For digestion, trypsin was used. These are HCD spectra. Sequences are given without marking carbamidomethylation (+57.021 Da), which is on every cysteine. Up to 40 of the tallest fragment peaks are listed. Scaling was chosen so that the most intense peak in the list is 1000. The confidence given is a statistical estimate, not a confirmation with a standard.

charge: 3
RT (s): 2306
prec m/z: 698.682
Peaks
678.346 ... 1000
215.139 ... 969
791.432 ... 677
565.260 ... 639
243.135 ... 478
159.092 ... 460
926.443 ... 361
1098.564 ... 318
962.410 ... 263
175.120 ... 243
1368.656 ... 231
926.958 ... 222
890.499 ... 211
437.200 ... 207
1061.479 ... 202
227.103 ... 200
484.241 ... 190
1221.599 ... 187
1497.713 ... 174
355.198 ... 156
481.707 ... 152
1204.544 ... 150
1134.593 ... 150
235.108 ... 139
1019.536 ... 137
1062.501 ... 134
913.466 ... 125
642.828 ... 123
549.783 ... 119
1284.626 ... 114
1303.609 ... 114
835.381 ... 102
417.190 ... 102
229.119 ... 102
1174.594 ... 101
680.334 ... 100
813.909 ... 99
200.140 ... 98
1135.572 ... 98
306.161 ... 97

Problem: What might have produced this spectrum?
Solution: LEPEKEFSDEVLLQMMR - 0.99

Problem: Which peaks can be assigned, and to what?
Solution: {"175.12": "y1+", "306.16": "y2+", "437.20": "y3+", "565.26": "y4+", "678.35": "y5+", "791.43": "y6+", "890.50": "y7+", "1019.54": "y8+", "1221.60": "y10+", "1368.66": "y11+", "1497.71": "y12+", "243.14": "b2+", "1204.54": "b10+", "1303.61": "b11+", "215.14": "a2+", "227.10": "int. EP", "229.12": "int. EV", "235.11": "int. FS", "355.20": "int. PEK", "484.24": "int. EPEK"}